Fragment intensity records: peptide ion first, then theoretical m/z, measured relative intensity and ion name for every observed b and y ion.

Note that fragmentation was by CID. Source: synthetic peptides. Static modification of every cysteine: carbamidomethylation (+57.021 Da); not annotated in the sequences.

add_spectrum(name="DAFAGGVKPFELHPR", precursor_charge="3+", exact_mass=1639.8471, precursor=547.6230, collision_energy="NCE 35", mz_values=[175.119, 187.071, 205.119, 261.661, 272.172, 326.182, 334.140, 405.177, 409.231, 422.222, 448.243, 462.198, 512.290, 519.220, 522.315, 560.277, 561.825, 590.335, 616.819, 618.846, 651.357, 654.365, 685.349, 727.899, 733.875, 746.383, 763.417, 798.426, 843.436, 895.478, 990.504, 1119.547, 1122.642, 1232.631], intensity_values=[11, 47, 11, 54, 44, 13, 201, 105, 55, 6, 83, 37, 70, 35, 65, 16, 17, 173, 8, 999, 27, 858, 35, 317, 5, 17, 13, 7, 1, 49, 2, 16, 1, 4], annotation=["y1", "b2", "y3^2", "y4^2", "y2", "y5^2", "b3", "b4", "y3", "b9^2", "y7^2", "b5", "y8^2", "b6", "y4", "b11^2", "y9^2", "y10^2", "b12^2", "y11^2", "y5", "y12^2", "b13^2", "y13^2", "b14^2", "b8", "y14^2", "y6", "b9", "y7", "b10", "b11", "y9", "b12"])

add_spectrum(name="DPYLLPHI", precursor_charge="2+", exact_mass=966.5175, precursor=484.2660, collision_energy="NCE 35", mz_values=[213.087, 240.152, 269.161, 366.214, 376.150, 378.226, 418.719, 426.753, 479.298, 489.234, 592.382, 602.318, 699.371, 755.445, 836.430, 852.498], intensity_values=[106, 2, 999, 536, 657, 482, 262, 297, 2, 181, 583, 287, 22, 346, 24, 2], annotation=["b2", "y4^2", "y2", "y3", "b3", "y6^2", "b7^2", "y7^2", "y4", "b4", "y5", "b5", "b6", "y6", "b7", "y7"])

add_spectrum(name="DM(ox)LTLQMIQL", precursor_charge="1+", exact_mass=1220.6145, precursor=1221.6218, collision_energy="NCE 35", mz_values=[373.245, 376.154, 477.201, 504.285, 590.285, 632.344, 718.344, 745.428, 846.475, 849.384, 959.559, 962.469, 1090.527, 1106.595], intensity_values=[12, 19, 30, 20, 18, 30, 118, 14, 33, 291, 43, 999, 405, 14], annotation=["y3", "b3", "b4", "y4", "b5", "y5", "b6", "y6", "y7", "b7", "y8", "b8", "b9", "y9"])

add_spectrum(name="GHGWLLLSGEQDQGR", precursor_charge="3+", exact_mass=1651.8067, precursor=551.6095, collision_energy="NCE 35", mz_values=[175.119, 195.088, 219.598, 232.140, 238.117, 252.109, 276.140, 302.146, 332.682, 360.199, 366.667, 389.224, 395.178, 432.740, 438.188, 438.694, 461.251, 475.226, 495.236, 525.772, 551.273, 589.801, 603.284, 608.320, 647.315, 664.357, 701.360, 711.344, 729.870, 732.327, 739.855, 777.441, 789.349, 798.400, 864.473, 876.381, 921.494, 989.465, 1050.537, 1178.595, 1293.622], intensity_values=[21, 21, 2, 188, 4, 5, 11, 130, 91, 191, 115, 622, 364, 484, 64, 999, 171, 599, 320, 519, 8, 299, 598, 17, 290, 540, 11, 417, 16, 255, 116, 620, 452, 5, 232, 491, 58, 63, 52, 3, 1], annotation=["y1", "b2", "b4^2", "y2", "y4^2", "b3", "b5^2", "y5^2", "b6^2", "y3", "y6^2", "b7^2", "y7^2", "b8^2", "b4", "y8^2", "b9^2", "y4", "y9^2", "b10^2", "b5", "b11^2", "y5", "y11^2", "b12^2", "b6", "y12^2", "b13^2", "y13^2", "y6", "b14^2", "b7", "y7", "y14^2", "b8", "y8", "b9", "y9", "b10", "b11", "b12"])

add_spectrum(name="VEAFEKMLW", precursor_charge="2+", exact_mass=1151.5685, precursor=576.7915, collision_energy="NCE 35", mz_values=[205.097, 229.118, 289.162, 300.155, 318.181, 418.205, 427.217, 447.224, 449.222, 462.736, 474.747, 527.257, 576.266, 704.361, 706.359, 835.402, 853.428, 924.465, 948.486, 1053.507], intensity_values=[363, 364, 4, 183, 264, 18, 9, 73, 27, 35, 95, 40, 2, 37, 245, 345, 285, 787, 999, 24], annotation=["y1", "b2", "y4^2", "b3", "y2", "b7^2", "y6^2", "b4", "y3", "y7^2", "b8^2", "y8^2", "b5", "b6", "y5", "b7", "y6", "y7", "b8", "y8"])

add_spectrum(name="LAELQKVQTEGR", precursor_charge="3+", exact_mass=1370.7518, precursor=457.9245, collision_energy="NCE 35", mz_values=[175.119, 181.095, 185.128, 232.140, 295.648, 314.171, 342.208, 345.182, 361.183, 391.742, 409.230, 427.255, 455.771, 462.231, 473.259, 506.295, 529.801, 555.314, 590.289, 594.323, 599.327, 629.841, 683.409, 689.358, 782.477, 817.453, 910.536, 945.511], intensity_values=[8, 1, 118, 16, 11, 51, 5, 15, 10, 17, 71, 39, 1, 10, 96, 3, 263, 22, 43, 999, 6, 227, 13, 10, 8, 4, 1, 1], annotation=["y1", "y3^2", "b2", "y2", "y5^2", "b3", "b6^2", "y6^2", "y3", "b7^2", "y7^2", "b4", "b8^2", "y4", "y8^2", "b9^2", "y9^2", "b5", "y5", "y10^2", "b11^2", "y11^2", "b6", "y6", "b7", "y7", "b8", "y8"])

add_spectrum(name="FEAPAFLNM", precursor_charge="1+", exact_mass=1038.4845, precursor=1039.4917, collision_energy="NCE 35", mz_values=[348.155, 377.185, 445.208, 516.245, 524.254, 595.291, 663.314, 692.344, 763.381, 776.398, 890.441, 892.423], intensity_values=[24, 3, 7, 31, 37, 3, 192, 999, 478, 566, 252, 8], annotation=["b3", "y3", "b4", "b5", "y4", "y5", "b6", "y6", "y7", "b7", "b8", "y8"])

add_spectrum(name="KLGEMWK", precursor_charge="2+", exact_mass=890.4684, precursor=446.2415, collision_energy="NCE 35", mz_values=[147.113, 242.186, 280.149, 297.141, 299.208, 333.192, 373.189, 382.194, 428.250, 464.233, 559.291, 593.275, 650.297, 745.370, 763.381], intensity_values=[80, 48, 3, 4, 13, 77, 17, 20, 130, 111, 64, 16, 658, 247, 999], annotation=["y1", "b2", "b5^2", "y4^2", "b3", "y2", "b6^2", "y6^2", "b4", "y3", "b5", "y4", "y5", "b6", "y6"])

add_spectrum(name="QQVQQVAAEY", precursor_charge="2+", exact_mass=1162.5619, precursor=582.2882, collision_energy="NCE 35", mz_values=[182.081, 257.124, 311.124, 356.193, 382.161, 453.198, 484.251, 552.266, 612.310, 680.325, 711.378, 782.416, 808.384, 853.453, 982.495], intensity_values=[240, 25, 432, 133, 294, 451, 102, 119, 187, 103, 999, 781, 84, 832, 578], annotation=["y1", "b2", "y2", "b3", "y3", "y4", "b4", "y5", "b5", "y6", "b6", "b7", "y7", "b8", "b9"])